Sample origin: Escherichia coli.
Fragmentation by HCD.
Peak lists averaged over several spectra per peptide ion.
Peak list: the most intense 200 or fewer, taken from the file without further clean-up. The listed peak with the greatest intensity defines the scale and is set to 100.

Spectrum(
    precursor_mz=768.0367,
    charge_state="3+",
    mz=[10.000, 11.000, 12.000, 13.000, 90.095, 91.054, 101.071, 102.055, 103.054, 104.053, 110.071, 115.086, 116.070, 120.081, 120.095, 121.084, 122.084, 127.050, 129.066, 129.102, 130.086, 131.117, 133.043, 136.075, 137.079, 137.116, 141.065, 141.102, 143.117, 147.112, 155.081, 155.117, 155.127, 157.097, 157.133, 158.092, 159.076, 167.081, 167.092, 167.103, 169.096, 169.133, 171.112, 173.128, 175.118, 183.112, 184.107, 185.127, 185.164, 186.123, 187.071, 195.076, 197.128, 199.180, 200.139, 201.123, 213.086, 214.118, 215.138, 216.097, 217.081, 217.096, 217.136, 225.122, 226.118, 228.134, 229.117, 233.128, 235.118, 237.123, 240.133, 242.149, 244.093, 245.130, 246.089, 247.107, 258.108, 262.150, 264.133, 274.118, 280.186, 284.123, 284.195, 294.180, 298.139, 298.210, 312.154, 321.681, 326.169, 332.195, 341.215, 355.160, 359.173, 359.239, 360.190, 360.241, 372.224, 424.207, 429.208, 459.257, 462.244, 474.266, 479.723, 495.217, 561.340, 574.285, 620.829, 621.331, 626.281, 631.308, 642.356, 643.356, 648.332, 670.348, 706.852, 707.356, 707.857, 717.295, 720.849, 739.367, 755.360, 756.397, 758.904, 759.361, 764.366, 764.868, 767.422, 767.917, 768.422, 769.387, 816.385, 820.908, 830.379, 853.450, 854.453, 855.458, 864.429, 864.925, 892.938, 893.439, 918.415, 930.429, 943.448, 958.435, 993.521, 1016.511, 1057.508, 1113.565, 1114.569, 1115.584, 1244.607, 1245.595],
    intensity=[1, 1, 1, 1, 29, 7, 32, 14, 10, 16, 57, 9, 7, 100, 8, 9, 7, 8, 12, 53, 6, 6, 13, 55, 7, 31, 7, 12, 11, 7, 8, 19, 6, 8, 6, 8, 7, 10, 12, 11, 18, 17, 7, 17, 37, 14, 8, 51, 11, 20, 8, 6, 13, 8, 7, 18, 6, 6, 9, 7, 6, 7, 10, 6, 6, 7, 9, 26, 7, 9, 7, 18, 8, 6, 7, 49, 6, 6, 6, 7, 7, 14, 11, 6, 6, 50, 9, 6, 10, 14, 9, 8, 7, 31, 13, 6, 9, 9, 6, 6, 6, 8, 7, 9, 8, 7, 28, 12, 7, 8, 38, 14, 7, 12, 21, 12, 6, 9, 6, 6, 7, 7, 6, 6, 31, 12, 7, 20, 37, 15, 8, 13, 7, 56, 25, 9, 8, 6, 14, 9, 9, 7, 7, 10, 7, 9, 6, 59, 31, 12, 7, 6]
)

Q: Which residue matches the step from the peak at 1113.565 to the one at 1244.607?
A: Spacing 131.042 -> methionine (M), residue mass 131.040.

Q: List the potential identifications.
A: LQK(cm)NEC(cam)QVMPYPNPADIAR
Match probability: 0.99

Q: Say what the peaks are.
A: y1 (175.118), y3 (359.239), y4 (474.266), y6 (642.356), y6²⁺ (321.681), y7 (756.397), y8 (853.450), y9 (1016.511), y10 (1113.565), y11 (1244.607), y14²⁺ (816.385), b2 (242.149), y1-NH3 (158.092), y7-NH3 (739.367), b2-NH3 (225.122), int PAD (284.123), int QVM (359.173), int QK(cm)N (429.208), int PNPAD (495.217), imm. Q (101.071), imm. E (102.055), imm. M (104.053), imm. C(cam) (133.043), imm. Y (136.075), imm. Y iso1 (137.079), y3 iso1 (360.241), y6 iso1 (643.356), y8 iso1 (854.453), y8 iso2 (855.458), y10 iso1 (1114.569), y10 iso2 (1115.584), y11 iso1 (1245.595)

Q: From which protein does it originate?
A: Dipeptide-binding protein (dppA, P23847), residues 257 to 275.

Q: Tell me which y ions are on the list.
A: y1, y3, y4, y6, y7, y8, y9, y10, y11 and y14.